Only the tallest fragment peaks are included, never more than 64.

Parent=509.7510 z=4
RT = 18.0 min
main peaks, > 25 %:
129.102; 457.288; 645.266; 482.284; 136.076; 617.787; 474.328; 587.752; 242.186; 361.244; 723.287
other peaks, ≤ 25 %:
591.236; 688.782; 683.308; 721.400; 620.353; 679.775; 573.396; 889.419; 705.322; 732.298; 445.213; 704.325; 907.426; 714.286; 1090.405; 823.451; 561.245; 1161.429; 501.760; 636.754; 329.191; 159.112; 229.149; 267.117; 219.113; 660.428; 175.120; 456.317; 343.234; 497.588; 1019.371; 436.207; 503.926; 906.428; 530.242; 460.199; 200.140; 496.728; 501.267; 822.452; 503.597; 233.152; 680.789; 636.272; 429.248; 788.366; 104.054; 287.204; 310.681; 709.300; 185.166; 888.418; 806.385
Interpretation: KAASAEDRDDDDSSVIKTI (prob. 0.99)
Molecular formula: C82H138N24O36 | Monoisotopic mass: 2034.9706 Da | Error: +2.1 ppm | Share of listed intensity explained: 31% | Taxon: Akkermansia muciniphila
Annotated peaks: b2 at 200.140; y2 at 233.152; y5 2+ at 287.204; y3-H2O at 343.234; y3 at 361.244; b5 at 429.248; y4-H2O at 456.317; y4 at 474.328; b10 2+ at 530.242; y5 at 573.396; b11 2+ at 587.752; b12-NH3 2+ at 636.754; b12 2+ at 645.266; y6 at 660.428; b13-H2O 2+ at 679.775; b13 2+ at 688.782; b14-H2O 2+ at 723.287; b14 2+ at 732.298
Further peaks fit a co-eluting peptide: DRGMMLTTYPGRK, charge 3, m/z 509.26; its peaks: y4 at 457.288; b4 at 460.199; b5 at 591.236; y5 at 620.353; b6 at 704.325; y6 at 721.400; y7 at 822.452

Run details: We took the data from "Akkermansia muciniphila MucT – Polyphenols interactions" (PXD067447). The sample derives from Akkermansia muciniphila ATCC BAA-835. Recorded for this sample: strain: MucT (ATCC BAA-835); material: cells; medium: basal medium; treatment: vehicle control; time: 21 h. Cleaved with trypsin. Which instrument and fragmentation? Orbitrap Exploris 480 and HCD.